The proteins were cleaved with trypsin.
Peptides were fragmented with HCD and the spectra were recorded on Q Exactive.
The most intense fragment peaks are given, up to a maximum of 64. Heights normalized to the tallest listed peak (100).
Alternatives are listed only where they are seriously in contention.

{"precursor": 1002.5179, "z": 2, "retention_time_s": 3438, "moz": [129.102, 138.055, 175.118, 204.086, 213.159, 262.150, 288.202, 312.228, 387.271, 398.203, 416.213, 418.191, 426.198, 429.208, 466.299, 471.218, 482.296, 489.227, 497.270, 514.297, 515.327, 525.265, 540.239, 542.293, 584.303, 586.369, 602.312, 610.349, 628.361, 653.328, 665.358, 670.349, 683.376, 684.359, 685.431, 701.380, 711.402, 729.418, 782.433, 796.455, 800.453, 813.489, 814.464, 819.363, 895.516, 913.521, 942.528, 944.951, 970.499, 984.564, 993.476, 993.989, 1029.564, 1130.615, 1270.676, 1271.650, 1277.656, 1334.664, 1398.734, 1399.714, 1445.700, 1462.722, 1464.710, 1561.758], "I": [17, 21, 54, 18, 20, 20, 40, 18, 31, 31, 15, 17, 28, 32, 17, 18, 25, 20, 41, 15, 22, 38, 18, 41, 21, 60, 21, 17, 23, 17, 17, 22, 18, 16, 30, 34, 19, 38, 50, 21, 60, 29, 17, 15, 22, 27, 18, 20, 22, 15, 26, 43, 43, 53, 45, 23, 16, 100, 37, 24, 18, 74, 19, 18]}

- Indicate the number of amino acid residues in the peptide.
  A total of 19 residues.

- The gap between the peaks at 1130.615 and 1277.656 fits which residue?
  The gap comes to 147.041. The residue that fits is methionine (M) with oxidation, residue mass 147.035.

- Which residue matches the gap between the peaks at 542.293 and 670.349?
  The observed gap, 128.056, agrees with the residue mass of glutamine (Q), 128.059.

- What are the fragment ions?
  175.118,y1
213.159,internal-VL
288.202,y2
387.271,y3
426.198,b5-NH3
514.297,a6
515.327,y4
525.265,b6-NH3
542.293,b6
586.369,y5
653.328,b7-NH3
670.349,b7
685.431,y6
796.455,y7-NH3
813.489,y7
942.528,y8
993.989,precursor-NH3²⁺
1029.564,y9
1130.615,y10
1270.676,y12-CH4SO
1277.656,y11
1334.664,y12
1398.734,y13-CH4SO
1445.700,y13-NH3
1462.722,y13

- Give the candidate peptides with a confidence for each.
  IGGTNVQGM[Oxidation]TSEQVAQVLR
Assignment confidence: 99%

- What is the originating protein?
  InaD-like protein (PATJ, Q8NI35), residues 296 to 314.